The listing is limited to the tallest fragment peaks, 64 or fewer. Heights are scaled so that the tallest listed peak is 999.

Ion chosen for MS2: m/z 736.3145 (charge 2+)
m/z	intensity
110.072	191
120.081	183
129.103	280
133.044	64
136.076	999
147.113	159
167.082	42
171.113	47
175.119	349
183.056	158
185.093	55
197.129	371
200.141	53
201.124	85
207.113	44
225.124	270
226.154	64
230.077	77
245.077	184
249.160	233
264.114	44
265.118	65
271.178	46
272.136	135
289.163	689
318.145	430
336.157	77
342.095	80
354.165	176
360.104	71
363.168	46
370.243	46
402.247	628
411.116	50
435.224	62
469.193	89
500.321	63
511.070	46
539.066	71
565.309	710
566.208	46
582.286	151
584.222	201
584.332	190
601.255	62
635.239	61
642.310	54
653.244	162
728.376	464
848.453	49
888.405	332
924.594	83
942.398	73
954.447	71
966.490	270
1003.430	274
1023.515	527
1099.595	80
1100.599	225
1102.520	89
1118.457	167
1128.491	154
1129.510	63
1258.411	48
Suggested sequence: [Gln->pyro-Glu]-QLEDDC[Carbamidomethyl]YYINR [0.99]
Modified residues: cyclisation to pyroglutamate on the N-terminus and carbamidomethylation on C6
Elemental formula: C63H90N16O23S
Calculated mass: 1470.6085 Da
Error: +4.0 ppm
Precursor neutral mass: 1470.614 Da
Residues whose order the peaks leave open: Q1-L2
Labelled peaks:
imm. C(cam): 133.04
imm. Y: 136.08
y1: 175.12
a2: 197.13
b2-H2O: 207.11
b2: 225.12
internal-ED: 245.08
y2-NH3: 272.14
y2: 289.16
b3-H2O: 336.16
internal-EDD-H2O: 342.10
b3: 354.17
internal-EDD: 360.10
y3: 402.25
b4: 469.19
y4: 565.31
b5-H2O: 566.21
b5: 584.22
y5: 728.38
y6: 888.41
y7: 1003.43
y8: 1118.46

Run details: The specimen is from Homo sapiens. Sample conditions: strain: HEK293T; material: cells; method: Q Exactive, data-dependent MS/MS. Digestion enzyme: trypsin. The fragments were produced by HCD.